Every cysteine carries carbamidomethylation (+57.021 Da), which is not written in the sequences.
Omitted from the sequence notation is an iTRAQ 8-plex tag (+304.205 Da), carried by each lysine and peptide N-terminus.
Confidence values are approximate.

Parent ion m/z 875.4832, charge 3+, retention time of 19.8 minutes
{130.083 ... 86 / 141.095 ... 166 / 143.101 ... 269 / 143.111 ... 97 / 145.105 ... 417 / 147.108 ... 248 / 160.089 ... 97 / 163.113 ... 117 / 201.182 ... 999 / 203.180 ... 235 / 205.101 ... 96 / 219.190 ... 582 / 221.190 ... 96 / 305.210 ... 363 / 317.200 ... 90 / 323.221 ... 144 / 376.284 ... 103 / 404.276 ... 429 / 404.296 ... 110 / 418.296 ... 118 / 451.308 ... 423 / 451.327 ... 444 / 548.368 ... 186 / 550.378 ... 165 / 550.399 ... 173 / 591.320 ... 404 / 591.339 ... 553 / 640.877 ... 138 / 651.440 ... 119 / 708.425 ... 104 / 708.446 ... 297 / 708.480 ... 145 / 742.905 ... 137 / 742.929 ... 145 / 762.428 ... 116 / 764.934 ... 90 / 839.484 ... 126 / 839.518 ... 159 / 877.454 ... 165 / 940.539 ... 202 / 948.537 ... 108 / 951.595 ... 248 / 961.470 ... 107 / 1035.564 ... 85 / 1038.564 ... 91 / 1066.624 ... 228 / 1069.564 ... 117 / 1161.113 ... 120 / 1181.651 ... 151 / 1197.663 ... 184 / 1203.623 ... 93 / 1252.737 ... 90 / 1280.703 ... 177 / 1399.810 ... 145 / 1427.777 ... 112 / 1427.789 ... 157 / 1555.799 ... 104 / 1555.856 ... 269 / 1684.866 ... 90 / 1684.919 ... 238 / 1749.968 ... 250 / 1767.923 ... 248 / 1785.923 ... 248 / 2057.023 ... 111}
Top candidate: VKDDDVFGAETMGTVK (0.99)
Monoisotopic mass: 2623.4295 Da
Mass error: -0.7 ppm
Explained intensity: 42%
Source protein: Phospholipase D (Ahy_Scaffold1g107167, A0A444WUT3)
Observed mass: 2623.428 Da
Order not fixed by the main ion series: K2-D3
Explained peaks: y1 = 451.327, y2 = 550.378, y3 = 651.440, y4 = 708.446, y5 = 839.484, y6 = 940.539, y7 = 1069.564, y9 = 1197.663, b1 = 404.276, b3 = 951.595, b4 = 1066.624, b5 = 1181.651, b5(2+) = 591.339, b6 = 1280.703, b6(2+) = 640.877, b7 = 1427.789, b8(2+) = 742.905, b9 = 1555.856, b10 = 1684.919, b11 = 1785.923, b11-H2O = 1767.923, b14-H2O = 2057.023, a1 = 376.284, tag ion = 305.210

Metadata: Sample origin: Arachis hypogaea. Digested with trypsin. The spectra were recorded on TripleTOF 5600.